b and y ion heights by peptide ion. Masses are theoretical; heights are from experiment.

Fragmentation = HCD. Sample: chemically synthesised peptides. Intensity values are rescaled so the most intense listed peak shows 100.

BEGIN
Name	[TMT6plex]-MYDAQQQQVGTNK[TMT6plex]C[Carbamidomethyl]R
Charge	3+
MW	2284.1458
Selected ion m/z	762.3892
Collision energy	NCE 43
m/e	abundance	label
175.119	18	y1
335.150	8	y2
361.211	36	b1
482.763	2	y6²⁺
524.274	17	b2
532.298	2	y7²⁺
596.327	1	y8²⁺
639.301	100	b3
660.356	2	y9²⁺
692.407	3	y3
710.338	40	b4
806.450	3	y4
823.933	4	y12²⁺
838.397	27	b5
907.498	5	y5
964.520	15	y6
966.455	11	b6
1056.024	2	b14²⁺
1063.588	8	y7
1094.514	4	b7
1191.647	4	y8
1222.572	2	b8
1319.705	3	y9
1321.641	1	b9
1447.764	2	y10
END

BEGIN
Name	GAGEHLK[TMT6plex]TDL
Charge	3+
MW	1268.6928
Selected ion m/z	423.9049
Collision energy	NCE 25
m/e	abundance	label
129.066	30	b2
132.102	14	y1
247.129	8	y2
348.177	3	y3
461.769	9	b7²⁺
478.292	19	y6²⁺
512.293	4	b8²⁺
542.814	4	y7²⁺
569.806	27	b9²⁺
571.324	100	y8²⁺
705.434	14	y4
818.518	7	y5
END

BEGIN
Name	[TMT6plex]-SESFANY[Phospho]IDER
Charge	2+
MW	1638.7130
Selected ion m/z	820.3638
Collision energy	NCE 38
m/e	abundance	label
175.119	32	y1
304.162	100	y2
317.202	10	b1
419.188	6	y3
446.245	15	b2
532.273	2	y4
533.277	13	b3
680.345	16	b4
751.382	14	b5
775.302	2	y5
865.425	17	b6
889.345	3	y6
960.382	6	y7
1107.451	4	y8
1108.455	9	b7
1194.483	5	y9
1221.539	3	b8
1323.525	1	y10
1336.566	10	b9
1465.609	4	b10
END

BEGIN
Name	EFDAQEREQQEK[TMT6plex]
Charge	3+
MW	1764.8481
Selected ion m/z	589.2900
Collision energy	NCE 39
m/e	abundance	label
277.118	3	b2
376.276	43	y1
392.145	3	b3
505.318	42	y2
523.793	33	y6²⁺
588.315	63	y7²⁺
633.377	21	y3
652.344	61	y8²⁺
687.862	73	y9²⁺
745.376	100	y10²⁺
761.435	5	y4
818.910	7	y11²⁺
890.478	6	y5
1005.427	1	b8
1133.486	1	b9
END